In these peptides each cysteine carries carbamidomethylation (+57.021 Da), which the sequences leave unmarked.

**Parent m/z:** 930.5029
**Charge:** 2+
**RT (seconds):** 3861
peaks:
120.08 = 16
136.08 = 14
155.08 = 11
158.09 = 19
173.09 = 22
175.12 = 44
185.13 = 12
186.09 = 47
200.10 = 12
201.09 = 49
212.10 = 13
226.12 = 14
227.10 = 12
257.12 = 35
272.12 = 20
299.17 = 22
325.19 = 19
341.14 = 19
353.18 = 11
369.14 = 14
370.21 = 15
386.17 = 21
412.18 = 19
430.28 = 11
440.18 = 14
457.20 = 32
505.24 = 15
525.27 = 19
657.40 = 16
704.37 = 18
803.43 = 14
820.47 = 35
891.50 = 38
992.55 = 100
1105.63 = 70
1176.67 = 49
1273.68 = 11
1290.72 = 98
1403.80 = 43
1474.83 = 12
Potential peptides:
#1 AEANALNAITAYNLALAR (confidence 0.99)
Precursor error: +0.6 ppm
Share of listed intensity explained: 82%
Backbone bonds with an ion: 13 of 17
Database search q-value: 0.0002
Residues the ladder does not order: A1-E2, N13-L14, A15-A17
Interpreted peaks:
m/z 175.12: y1+ +R
m/z 430.28: y4+ +ALA
m/z 657.40: y6+ +NL
m/z 820.47: y7+ +Y
m/z 891.50: y8+ +A
m/z 992.55: y9+ +T
m/z 1105.63: y10+ +I
m/z 1176.67: y11+ +A
m/z 1290.72: y12+ +N
m/z 1403.80: y13+ +L
m/z 1474.83: y14+ +A
m/z 201.09: b2+ +AE
m/z 272.12: b3+ +A
m/z 386.17: b4+ +N
m/z 457.20: b5+ +A
m/z 158.09: y1-NH3+
m/z 803.43: y7-NH3+
m/z 1273.68: y12-NH3+
m/z 369.14: b4-NH3+
m/z 440.18: b5-NH3+
m/z 173.09: a2+
m/z 185.13: int. AL
m/z 186.09: int. AN
m/z 257.12: int. ANA
m/z 299.17: int. NAL
m/z 370.21: int. ANAL
m/z 136.08: immonium Y

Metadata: Species sampled: Synechococcus elongatus PCC 7942 = FACHB-805. Sample conditions: strain: PCC 7942; material: isolated thylakoid membranes; genotype: wild type; medium: BG11; treatment: growth light (40 µmol photons m-2 s-1); time: 14 days. Proteolytic enzyme: trypsin. Spectra were acquired on Q Exactive.